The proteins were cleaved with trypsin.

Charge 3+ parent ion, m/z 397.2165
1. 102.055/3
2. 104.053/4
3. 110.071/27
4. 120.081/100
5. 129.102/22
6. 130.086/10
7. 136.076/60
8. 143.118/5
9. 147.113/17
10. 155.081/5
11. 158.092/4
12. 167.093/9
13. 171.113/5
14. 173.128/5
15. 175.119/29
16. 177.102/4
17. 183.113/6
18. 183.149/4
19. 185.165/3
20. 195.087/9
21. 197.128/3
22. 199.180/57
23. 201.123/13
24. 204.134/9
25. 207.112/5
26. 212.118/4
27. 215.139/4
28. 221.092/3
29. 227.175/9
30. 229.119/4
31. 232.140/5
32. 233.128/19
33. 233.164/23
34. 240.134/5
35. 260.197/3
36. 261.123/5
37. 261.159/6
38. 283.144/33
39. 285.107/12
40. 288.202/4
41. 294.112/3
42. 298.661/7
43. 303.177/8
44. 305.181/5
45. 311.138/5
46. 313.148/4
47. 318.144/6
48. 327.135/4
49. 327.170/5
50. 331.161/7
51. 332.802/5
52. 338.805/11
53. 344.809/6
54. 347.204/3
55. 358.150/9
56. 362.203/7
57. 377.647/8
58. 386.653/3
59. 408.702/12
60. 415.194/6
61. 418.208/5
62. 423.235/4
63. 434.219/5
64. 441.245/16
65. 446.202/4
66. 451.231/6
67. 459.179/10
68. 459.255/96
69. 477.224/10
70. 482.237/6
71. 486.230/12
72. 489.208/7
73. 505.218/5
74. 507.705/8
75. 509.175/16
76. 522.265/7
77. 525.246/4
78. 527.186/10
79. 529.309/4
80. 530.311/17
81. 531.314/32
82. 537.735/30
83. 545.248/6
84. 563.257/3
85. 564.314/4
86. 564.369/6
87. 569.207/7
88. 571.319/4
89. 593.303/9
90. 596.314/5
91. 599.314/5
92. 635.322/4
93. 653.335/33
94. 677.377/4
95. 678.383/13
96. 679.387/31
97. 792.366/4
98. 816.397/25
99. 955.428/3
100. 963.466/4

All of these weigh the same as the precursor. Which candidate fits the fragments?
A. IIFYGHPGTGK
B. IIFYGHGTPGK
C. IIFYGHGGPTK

Answer: A (IIFYGHPGTGK).

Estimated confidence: secure
What each peak is: 120.081 is immonium F, 459.255 is y5, 136.076 is immonium Y, 199.180 is a2, 283.144 is internal FY-28, 653.335 is y7, 110.071 is immonium H, 816.397 is y8, 233.164 is internal IF-28, 129.102 is y1-18, 147.113 is y1, 441.245 is y5-18, 408.702 is y8^2, 130.086 is y1-17, 358.150 is internal YGH, 204.134 is y2, 227.175 is b2, 167.093 is internal GH-28, 195.087 is internal GH, 298.661 is y6^2, 522.265 is b10^2, 362.203 is y4, 261.159 is internal IF, 482.237 is y9^2, 505.218 is internal FYGH, 155.081 is internal PG, 327.170 is y7^2, 305.181 is y3, 311.138 is internal FY, 596.314 is y6, 313.148 is internal PGTG, 635.322 is y7-18, 963.466 is y9, 221.092 is internal YG